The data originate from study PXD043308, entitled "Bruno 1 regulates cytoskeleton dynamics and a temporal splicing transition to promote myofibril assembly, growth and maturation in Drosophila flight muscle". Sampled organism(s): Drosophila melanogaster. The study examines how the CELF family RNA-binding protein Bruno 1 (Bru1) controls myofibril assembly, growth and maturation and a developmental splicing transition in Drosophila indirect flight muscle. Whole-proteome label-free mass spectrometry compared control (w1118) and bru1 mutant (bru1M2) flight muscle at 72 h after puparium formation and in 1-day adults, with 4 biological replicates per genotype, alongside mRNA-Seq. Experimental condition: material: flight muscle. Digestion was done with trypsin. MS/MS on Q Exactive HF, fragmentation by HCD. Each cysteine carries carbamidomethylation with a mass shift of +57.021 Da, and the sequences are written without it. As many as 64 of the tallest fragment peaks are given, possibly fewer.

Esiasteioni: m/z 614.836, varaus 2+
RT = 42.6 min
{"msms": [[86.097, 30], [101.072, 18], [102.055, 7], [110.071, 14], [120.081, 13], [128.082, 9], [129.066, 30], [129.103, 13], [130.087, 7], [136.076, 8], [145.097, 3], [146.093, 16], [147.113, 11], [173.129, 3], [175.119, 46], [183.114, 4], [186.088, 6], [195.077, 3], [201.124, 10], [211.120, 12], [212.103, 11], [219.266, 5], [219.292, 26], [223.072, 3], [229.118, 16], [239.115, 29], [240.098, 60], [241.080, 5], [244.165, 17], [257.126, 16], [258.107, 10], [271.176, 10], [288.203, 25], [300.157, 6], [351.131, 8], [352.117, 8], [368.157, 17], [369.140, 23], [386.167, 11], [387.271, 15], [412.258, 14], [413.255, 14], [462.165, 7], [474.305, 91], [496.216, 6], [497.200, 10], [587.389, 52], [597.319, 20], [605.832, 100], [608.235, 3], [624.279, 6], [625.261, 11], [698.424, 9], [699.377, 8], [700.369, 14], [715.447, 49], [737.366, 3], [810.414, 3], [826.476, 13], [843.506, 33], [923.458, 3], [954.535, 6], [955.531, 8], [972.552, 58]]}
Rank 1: QQEQQISVLR (confidence 0.99)
PTMs: none | Theoretical neutral mass: 1227.6571 Da | Explained intensity: 72% | Bonds covered: 8 of 9 | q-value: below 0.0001 | Order not shown by the fragments: none
Fragment ions: y1 +R = 175.119 | y2 +L = 288.203 | y3 +V = 387.271 | y4 +S = 474.305 | y5 +I = 587.389 | y6 +Q = 715.447 | y7 +Q = 843.506 | y8 +E = 972.552 | b2 +QQ = 257.126 | b3 +E = 386.167 | y2-17 = 271.176 | y6-17 = 698.424 | y7-17 = 826.476 | y7-18^2 = 413.255 | y8-18 = 954.535 | y8-17 = 955.531 | b2-18 = 239.115 | b2-17 = 240.098 | b3-18 = 368.157 | b3-17 = 369.140 | b4-18 = 496.216 | b4-17 = 497.200 | b5-18 = 624.279 | b5-17 = 625.261 | b6-18 = 737.366 | b8-18 = 923.458 | a1 = 101.072 | p-18^2 = 605.832 | int(IS-28) = 173.129 | int(IS-18) = 183.114 | int(IS) = 201.124 | int(QE) = 258.107 | imm L/I = 86.097 | imm E = 102.055